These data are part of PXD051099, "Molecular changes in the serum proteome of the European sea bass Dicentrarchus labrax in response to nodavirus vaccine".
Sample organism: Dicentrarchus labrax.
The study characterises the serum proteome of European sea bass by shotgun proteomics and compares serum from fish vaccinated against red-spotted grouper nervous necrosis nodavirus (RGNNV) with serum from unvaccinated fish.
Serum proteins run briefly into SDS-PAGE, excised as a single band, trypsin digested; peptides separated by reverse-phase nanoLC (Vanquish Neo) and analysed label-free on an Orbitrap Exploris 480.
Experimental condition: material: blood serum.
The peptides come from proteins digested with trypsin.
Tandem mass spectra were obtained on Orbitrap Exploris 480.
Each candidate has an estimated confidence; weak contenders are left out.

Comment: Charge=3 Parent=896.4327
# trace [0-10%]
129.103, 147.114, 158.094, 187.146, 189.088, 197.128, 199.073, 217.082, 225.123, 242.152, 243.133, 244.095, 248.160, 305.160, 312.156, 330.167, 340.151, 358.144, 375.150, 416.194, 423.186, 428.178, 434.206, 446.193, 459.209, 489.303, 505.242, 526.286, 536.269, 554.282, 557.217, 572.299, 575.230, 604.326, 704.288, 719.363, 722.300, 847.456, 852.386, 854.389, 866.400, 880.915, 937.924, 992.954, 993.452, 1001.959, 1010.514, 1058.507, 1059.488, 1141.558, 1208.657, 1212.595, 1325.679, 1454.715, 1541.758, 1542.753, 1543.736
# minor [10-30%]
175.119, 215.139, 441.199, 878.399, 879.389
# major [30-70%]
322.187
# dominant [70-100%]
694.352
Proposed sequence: ELDTLIQDSMSELAMYKDDLQTK
Estimated probability: 0.99
PTMs: none | Molecular formula: C114H187N27O43S2 | Calculated monoisotopic mass: 2686.2717 Da | Precursor mass error: +1.7 ppm | Explained intensity: 35% | Source protein: Apolipoprotein Ea (apoea, A0A8C4E134) | Protein's organism: Dicentrarchus labrax | Residues the ladder does not order: E1-L2, D3-T4, D8-M10, L20-Q21
Peaks accounted for: 129.103 y1-H2O, 147.114 y1, 215.139 a2, 225.123 b2-H2O, 243.133 b2, 248.160 y2, 330.167 a3, 340.151 b3-H2O, 441.199 b4-H2O, 459.209 b4, 489.303 y4, 554.282 b5-H2O, 572.299 b5, 604.326 y5, 719.363 y6, 847.456 y7, 937.924 y16²⁺, 992.954 y17-H2O²⁺, 993.452 y17-NH3²⁺, 1001.959 y17²⁺, 1010.514 y8, 1058.507 y18²⁺, 1141.558 y9, 1212.595 y10, 1325.679 y11, 1454.715 y12, 1541.758 y13, 1542.753 y13+i